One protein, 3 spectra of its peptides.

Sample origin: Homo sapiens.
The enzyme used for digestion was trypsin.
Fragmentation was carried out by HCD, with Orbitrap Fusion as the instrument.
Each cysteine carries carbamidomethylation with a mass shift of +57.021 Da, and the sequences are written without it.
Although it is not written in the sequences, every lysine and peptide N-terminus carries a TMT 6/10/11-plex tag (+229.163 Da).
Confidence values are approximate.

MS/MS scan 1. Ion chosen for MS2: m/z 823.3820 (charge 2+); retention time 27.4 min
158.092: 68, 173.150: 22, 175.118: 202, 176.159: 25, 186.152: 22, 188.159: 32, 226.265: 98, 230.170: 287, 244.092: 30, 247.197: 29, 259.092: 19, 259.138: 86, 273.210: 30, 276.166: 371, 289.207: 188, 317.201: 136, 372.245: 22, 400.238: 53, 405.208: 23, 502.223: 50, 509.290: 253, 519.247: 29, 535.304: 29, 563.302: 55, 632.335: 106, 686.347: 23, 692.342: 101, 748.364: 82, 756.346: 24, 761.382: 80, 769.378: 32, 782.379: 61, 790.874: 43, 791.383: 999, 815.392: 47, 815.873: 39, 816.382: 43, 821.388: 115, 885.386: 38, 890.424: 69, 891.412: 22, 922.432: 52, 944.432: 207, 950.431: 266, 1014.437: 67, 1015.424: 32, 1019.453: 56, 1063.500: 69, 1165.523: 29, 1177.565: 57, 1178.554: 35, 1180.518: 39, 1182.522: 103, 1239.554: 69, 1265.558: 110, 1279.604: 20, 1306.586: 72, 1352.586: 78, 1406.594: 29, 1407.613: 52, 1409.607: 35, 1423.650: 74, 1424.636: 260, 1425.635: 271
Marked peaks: 175.118 y1, 276.166 y2, 405.208 y3, 519.247 y4, 632.335 y5, 761.382 y6, 890.424 y7, 1019.453 y8, 1182.522 y9, 317.201 b1, 756.346 b4, 885.386 b5, 1014.437 b6, 158.092 y1-17, 259.138 y2-17, 502.223 y4-17, 1265.558 y10-64, 400.238 b2-64, 563.302 b3-64, 692.342 b4-64, 821.388 b5-64, 950.431 b6-64, 1352.586 b9-18, 289.207 a1, 791.383 p-64^2+, 230.170 tag ion
Putative peptide: SM(+15.99)YEEEINETR
Confidence: 99%

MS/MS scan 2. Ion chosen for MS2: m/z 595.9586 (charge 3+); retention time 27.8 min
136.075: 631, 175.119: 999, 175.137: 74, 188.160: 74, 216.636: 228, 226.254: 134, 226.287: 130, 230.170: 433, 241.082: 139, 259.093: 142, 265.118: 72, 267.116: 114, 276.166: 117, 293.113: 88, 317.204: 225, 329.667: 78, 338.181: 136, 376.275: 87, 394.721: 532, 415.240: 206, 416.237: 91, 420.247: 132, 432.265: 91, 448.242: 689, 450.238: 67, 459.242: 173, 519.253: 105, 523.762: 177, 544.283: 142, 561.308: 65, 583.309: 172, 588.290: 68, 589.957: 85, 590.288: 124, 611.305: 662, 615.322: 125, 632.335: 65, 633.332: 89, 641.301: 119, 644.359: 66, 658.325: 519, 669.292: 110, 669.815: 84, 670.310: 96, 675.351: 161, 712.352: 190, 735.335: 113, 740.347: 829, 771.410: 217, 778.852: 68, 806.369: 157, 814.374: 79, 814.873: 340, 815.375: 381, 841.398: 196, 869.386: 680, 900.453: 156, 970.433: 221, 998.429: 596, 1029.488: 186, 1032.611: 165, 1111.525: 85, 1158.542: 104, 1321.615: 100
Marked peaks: 175.119 y1, 432.265 y3, 216.636 y3^2+, 561.308 y4, 675.351 y5, 338.181 y5^2+, 394.721 y6^2+, 459.242 y7^2+, 523.762 y8^2+, 588.290 y9^2+, 669.815 y10^2+, 735.335 y11^2+, 317.204 b1, 448.242 b2, 611.305 b3, 740.347 b4, 869.386 b5, 998.429 b6, 1111.525 b7, 806.369 b11^2+, 415.240 y3-17, 544.283 y4-17, 658.325 y5-17, 329.667 y5-17^2+, 771.410 y6-17, 900.453 y7-17, 450.238 y7-18^2+, 1029.488 y8-17, 1158.542 y9-17, 420.247 a2, 583.309 a3, 712.352 a4, 841.398 a5, 970.433 a6, 589.957 p-18^3+, 590.288 p-17^3+, 241.082 int EE-18, 259.093 int EE, 265.118 int YE-28, 293.113 int YE, 136.075 Imm-Y, 230.170 tag ion
Putative peptide: SMYEEEINETRR
Confidence: 99%

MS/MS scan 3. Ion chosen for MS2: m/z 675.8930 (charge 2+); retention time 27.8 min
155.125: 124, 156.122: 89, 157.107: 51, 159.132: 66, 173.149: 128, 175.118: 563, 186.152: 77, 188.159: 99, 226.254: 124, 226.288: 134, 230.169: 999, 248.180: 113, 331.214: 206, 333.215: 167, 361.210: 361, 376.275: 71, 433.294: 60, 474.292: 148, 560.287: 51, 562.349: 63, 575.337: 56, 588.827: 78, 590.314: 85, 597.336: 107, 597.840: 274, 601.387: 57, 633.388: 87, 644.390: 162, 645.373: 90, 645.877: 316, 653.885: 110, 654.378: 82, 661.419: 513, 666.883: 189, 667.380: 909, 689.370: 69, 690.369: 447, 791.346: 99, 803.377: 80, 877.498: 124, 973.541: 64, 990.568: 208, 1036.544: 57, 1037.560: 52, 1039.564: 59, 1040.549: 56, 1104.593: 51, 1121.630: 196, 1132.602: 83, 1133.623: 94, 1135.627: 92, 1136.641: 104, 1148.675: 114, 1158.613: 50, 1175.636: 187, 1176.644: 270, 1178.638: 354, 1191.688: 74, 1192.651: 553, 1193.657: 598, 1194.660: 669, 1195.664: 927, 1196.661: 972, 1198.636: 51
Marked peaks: 175.118 y1, 661.419 y3, 877.498 y5, 990.568 y6, 361.210 b1, 474.292 b2, 575.337 b3, 690.369 b4, 588.827 b6^2+, 157.107 y1-18, 644.390 y3-17, 973.541 y6-17, 333.215 a1, 666.883 p-18^2+, 667.380 p-17^2+, 230.169 tag ion
Putative peptide: MLTDKER
Confidence: 95%

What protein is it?
Lamin-B1 (LMNB1, P20700).

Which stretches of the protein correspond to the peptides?
SMYEEEINETR (210-220), SMYEEEINETRR (210-221), MLTDKER (338-344).

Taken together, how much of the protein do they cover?
Of the 586 residues in the protein, the peptides cover 19, or 3%.